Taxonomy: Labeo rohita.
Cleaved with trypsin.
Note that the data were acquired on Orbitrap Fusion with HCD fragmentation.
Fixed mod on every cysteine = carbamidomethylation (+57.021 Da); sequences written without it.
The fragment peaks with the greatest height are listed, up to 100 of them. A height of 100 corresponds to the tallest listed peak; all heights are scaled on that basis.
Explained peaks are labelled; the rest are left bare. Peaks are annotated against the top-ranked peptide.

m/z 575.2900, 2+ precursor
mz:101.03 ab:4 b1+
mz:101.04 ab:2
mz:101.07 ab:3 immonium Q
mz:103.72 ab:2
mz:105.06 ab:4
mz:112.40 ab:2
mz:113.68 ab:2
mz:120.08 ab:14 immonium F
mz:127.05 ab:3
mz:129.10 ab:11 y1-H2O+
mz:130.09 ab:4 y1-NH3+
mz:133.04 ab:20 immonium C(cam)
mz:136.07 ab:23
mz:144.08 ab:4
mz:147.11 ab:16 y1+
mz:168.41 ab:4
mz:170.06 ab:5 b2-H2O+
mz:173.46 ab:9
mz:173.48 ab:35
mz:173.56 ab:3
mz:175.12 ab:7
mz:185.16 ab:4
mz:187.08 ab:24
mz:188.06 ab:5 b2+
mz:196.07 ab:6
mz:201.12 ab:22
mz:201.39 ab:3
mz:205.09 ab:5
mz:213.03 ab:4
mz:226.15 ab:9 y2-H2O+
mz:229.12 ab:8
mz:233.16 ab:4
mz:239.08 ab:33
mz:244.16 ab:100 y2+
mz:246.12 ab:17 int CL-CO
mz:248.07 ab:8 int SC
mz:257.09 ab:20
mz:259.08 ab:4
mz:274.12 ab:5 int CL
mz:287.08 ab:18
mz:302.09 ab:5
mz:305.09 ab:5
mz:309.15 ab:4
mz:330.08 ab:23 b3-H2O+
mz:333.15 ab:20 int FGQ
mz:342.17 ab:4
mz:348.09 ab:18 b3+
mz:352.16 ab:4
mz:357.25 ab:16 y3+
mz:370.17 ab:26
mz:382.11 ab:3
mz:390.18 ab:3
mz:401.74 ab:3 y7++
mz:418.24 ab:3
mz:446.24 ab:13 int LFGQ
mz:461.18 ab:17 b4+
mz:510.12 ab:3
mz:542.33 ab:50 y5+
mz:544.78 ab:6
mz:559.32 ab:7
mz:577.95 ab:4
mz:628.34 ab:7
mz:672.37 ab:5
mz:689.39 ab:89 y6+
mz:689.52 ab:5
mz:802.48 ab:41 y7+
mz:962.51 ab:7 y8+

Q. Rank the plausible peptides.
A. (carb)-GSCLFGQLPK
Est. probability: 90%